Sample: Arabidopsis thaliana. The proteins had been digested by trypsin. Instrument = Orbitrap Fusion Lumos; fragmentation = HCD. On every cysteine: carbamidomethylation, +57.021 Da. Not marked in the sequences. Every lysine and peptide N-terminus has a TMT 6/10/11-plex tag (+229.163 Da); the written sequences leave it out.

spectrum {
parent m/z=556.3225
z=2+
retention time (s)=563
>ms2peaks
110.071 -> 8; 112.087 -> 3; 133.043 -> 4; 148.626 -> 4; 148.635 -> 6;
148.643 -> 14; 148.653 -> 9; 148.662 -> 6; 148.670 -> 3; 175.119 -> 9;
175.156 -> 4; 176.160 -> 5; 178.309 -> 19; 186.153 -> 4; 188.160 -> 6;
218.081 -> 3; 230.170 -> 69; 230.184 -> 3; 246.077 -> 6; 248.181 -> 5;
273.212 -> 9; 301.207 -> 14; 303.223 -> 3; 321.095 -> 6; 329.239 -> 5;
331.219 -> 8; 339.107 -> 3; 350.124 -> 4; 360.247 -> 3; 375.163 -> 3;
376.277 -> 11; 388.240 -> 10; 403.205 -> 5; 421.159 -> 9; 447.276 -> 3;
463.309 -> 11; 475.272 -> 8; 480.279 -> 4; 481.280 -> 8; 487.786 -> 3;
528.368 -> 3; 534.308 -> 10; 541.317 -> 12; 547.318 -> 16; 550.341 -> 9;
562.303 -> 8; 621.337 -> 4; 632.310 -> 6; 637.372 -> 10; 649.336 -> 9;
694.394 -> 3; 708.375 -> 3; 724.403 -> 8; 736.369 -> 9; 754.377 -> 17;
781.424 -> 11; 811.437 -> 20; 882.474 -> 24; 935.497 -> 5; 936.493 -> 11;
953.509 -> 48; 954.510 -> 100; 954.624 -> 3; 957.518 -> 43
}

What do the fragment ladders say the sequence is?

The 2+ precursor at m/z 556.3225 corresponds to a neutral mass of 1110.630 Da.

y-ion ladder, read starting at the C-terminus, from H2O plus a proton (19.018):
y1 376.277: +357.259 = K(+229.16)
y2 463.309: +87.032 = S
y3 550.341: +87.032 = S
y4 637.372: +87.031 = S
y5 724.403: +87.031 = S
y6 811.437: +87.034 = S
Delta (MH+ - last y): 300.20 = A with the terminal +229.16

b ions in order from the N-terminus, measured from a proton (1.007):
b1 301.207: +300.200 = A with the terminal +229.16
b2 388.240: +87.033 = S
b3 475.272: +87.032 = S
b4 562.303: +87.031 = S
b5 649.336: +87.033 = S
b6 736.369: +87.033 = S
Interval from the last b ion to the full peptide (MH+ less H2O): 357.26 = K(+229.16)

The peptide that matches is ASSSSSK, with a calculated mass of 1110.629 Da.

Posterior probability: 99%
Fragment ions: intact tag 230.170 | y_6 811.437 | p-H2O++ 547.318 | b_1 301.207 | y_2 463.309 | y_1 376.277 | y_4 637.372 | a_4 534.308 | b_2 388.240 | b_5 649.336 | a_1 273.212 | y_3 550.341 | b_6 736.369 | b_3 475.272 | y_5 724.403 | b_4 562.303 | a_5 621.337 | a_3 447.276 | a_2 360.247 | a_6 708.375